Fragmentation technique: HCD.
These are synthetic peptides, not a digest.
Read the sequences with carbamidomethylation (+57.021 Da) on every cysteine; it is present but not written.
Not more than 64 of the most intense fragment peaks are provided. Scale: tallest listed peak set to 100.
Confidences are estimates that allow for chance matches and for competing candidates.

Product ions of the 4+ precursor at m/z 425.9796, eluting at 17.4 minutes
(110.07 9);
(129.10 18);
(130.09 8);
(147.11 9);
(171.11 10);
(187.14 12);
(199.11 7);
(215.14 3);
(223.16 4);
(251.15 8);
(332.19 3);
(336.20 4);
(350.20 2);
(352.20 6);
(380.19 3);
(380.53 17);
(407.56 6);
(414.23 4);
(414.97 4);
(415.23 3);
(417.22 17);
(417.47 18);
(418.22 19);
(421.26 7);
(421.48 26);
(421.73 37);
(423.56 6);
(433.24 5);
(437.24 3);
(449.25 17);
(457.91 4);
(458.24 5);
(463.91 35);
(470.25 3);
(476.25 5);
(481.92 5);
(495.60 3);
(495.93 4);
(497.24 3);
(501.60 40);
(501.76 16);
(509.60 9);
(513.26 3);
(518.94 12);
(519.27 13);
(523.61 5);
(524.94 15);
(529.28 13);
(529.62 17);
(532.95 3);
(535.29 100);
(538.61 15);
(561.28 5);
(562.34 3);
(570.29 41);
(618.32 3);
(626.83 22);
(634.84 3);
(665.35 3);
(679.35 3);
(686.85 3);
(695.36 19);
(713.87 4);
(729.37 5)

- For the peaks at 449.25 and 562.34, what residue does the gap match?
  The interval measures 113.09 and matches leucine or isoleucine (L/I), residue mass 113.08.

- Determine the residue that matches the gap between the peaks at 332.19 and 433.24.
  Here the gap is 101.05, a match for threonine (T) with its residue mass of 101.05.

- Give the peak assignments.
  y1 (147.11) | y3 (332.19) | y4 (433.24) | y7^2 (437.24) | y8^2 (501.76) | y9^3 (380.53) | y10^2 (626.83) | y10^3 (418.22) | y11^2 (695.36) | y11^3 (463.91) | y12^3 (501.60) | y13^3 (535.29) | b2 (199.11) | b4 (449.25) | b5 (562.34) | b6^2 (350.20) | b10^2 (634.84) | b10^3 (423.56) | b12^2 (713.87) | b12^3 (476.25) | b13^3 (518.94) | y1-18 (129.10) | y1-17 (130.09) | y4-18 (415.23) | y9-18^2 (561.28) | y10-17^2 (618.32) | y11-17^2 (686.85) | a2 (171.11) | a4 (421.26) | prec-18^4 (421.48) | prec-17^4 (421.73) | internal-TL-28 (187.14) | internal-TL (215.14) | internal-LH-28 (223.16) | internal-LH (251.15) | internal-TLH (352.20) | internal-IHE (380.19) | imm. H (110.07) | b13^3 13C (519.27)

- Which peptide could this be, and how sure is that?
  PTLHIHERFHTGQK (99%)

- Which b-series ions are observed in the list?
  b2, b4, b5, b6, b10, b12 and b13.

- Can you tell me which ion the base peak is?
  mz=535.29; ion=y13^3; description=the last 13 residues (TLHIHERFHTGQK), charge 3+

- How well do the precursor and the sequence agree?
  Taking 425.9799 as the calculated m/z, the error equals -0.8 ppm.